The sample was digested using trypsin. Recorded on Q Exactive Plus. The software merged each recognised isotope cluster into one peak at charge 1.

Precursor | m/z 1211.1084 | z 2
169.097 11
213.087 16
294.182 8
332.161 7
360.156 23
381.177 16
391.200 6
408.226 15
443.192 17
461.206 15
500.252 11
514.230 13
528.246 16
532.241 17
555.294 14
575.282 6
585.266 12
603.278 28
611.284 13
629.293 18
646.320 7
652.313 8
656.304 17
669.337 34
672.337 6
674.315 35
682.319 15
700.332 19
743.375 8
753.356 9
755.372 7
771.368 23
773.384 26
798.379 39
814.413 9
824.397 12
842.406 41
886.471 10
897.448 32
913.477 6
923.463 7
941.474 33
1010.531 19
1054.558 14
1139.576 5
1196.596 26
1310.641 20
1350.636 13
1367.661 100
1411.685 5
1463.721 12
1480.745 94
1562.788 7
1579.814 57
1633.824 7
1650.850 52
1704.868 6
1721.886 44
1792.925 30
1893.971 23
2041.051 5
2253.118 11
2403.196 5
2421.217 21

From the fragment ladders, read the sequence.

The precursor sits at m/z 1211.1084 with charge 2+, so the neutral mass is 2420.202 Da.

y ladder, read from the C-terminal end, beginning with water plus a proton (19.018):
y2 294.182: +275.164 = perhaps F + K (order unknown)
y3 408.226: +114.044 = N
y4 555.294: +147.068 = F
y5 669.337: +114.043 = N
y6 798.379: +129.042 = E
y7 897.448: +99.069 = V
y8 1010.531: +113.083 = L/I
y9 1139.576: +129.045 = E
y10 1196.596: +57.020 = G
y11 1310.641: +114.045 = N
y12 1367.661: +57.020 = G
y13 1480.745: +113.084 = L/I
y14 1579.814: +99.069 = V
y15 1650.850: +71.036 = A
y16 1721.886: +71.036 = A
y17 1792.925: +71.039 = A
y18 1893.971: +101.046 = T
y19 2041.051: +147.080 = F
y21 2253.118: +212.067 = perhaps D + P (order unknown)
From the last y ion to the intact peptide (MH+): 168.09 = perhaps A + P (order unknown)

b series, read from the N-terminus, starting from a proton (1.007):
b2 169.097: +168.090 = perhaps A + P (order unknown)
b4 381.177: +212.080 = perhaps D + P (order unknown)
b5 528.246: +147.069 = F
b6 629.293: +101.047 = T
b7 700.332: +71.039 = A
b8 771.368: +71.036 = A
b9 842.406: +71.038 = A
b10 941.474: +99.068 = V
b11 1054.558: +113.084 = L/I
b(n) 1411.685: +357.127 = a gap of unknown composition

Result: <gap 168.090><gap 212.080>FTAAAVLGNGELVENFN<gap 275.164>, incomplete where a mass is shown. Any L could be I.

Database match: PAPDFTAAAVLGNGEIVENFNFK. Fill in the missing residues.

Gap 168.090 -> PA (168.090)
Gap 212.080 -> PD (212.080)
Gap 275.164 -> FK (275.163)
Calculated mass 2420.201 Da; observed 2420.202 Da.

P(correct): 98%
Identified fragments: {"169.10": "b2", "213.09": "int. PD", "294.18": "y2", "360.16": "int. PDF", "381.18": "b4", "391.20": "y3-NH3", "408.23": "y3", "461.21": "int. PDFT", "500.25": "a5", "528.25": "b5", "532.24": "int. PDFTA", "555.29": "y4", "603.28": "int. PDFTAA", "611.28": "b6-H2O", "629.29": "b6", "652.31": "y5-NH3", "669.34": "y5", "672.34": "a7", "682.32": "b7-H2O", "700.33": "b7", "743.38": "a8", "753.36": "b8-H2O", "771.37": "b8", "798.38": "y6", "814.41": "a9", "824.40": "b9-H2O", "842.41": "b9", "897.45": "y7", "913.48": "a10", "923.46": "b10-H2O", "941.47": "b10", "1010.53": "y8", "1054.56": "b11", "1139.58": "y9", "1196.60": "y10", "1310.64": "y11", "1350.64": "y12-NH3", "1367.66": "y12", "1411.69": "b15", "1463.72": "y13-NH3", "1480.75": "y13", "1562.79": "y14-NH3", "1579.81": "y14", "1633.82": "y15-NH3", "1650.85": "y15", "1704.87": "y16-NH3", "1721.89": "y16", "1792.93": "y17", "1893.97": "y18", "2041.05": "y19", "2253.12": "y21", "2421.22": "p"}